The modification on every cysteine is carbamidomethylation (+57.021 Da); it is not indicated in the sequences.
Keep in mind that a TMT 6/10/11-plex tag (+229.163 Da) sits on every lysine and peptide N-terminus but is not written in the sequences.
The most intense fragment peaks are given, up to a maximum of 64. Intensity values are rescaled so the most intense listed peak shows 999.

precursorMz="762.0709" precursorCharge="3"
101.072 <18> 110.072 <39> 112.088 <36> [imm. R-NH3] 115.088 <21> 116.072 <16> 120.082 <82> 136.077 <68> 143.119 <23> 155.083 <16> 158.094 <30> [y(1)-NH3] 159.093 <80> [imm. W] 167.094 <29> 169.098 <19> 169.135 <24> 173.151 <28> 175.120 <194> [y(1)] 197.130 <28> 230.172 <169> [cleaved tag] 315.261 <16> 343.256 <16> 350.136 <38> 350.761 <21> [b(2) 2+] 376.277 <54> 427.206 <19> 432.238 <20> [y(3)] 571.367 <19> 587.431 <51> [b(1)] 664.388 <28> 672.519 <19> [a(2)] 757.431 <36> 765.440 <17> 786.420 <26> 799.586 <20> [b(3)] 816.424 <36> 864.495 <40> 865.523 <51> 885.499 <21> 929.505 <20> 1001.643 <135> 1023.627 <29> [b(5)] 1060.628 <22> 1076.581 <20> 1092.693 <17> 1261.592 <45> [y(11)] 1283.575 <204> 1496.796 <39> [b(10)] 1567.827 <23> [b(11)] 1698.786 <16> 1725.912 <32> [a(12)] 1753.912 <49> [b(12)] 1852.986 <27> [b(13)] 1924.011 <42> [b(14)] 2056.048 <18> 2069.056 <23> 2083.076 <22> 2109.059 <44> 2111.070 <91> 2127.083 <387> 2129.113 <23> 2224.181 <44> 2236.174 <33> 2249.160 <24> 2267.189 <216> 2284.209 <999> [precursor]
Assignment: KIVSDGNGMNAWVAWR with a sodium ion in place of a proton (+21.982 Da); the site is not settled
Confidence: very likely, 90%
Protein match: Lysozyme C (LYZ, P00698) | Protein's organism: Gallus gallus | Neutral mass: 2283.191 Da

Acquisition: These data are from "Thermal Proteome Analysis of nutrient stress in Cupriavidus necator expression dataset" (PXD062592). Sample: Cupriavidus necator H16. Experimental condition: strain: H16; material: cells. Proteolytic enzyme: trypsin. MS used: Q Exactive. Multiply charged fragments may be listed at their singly charged m/z, since the data were charge-deconvoluted.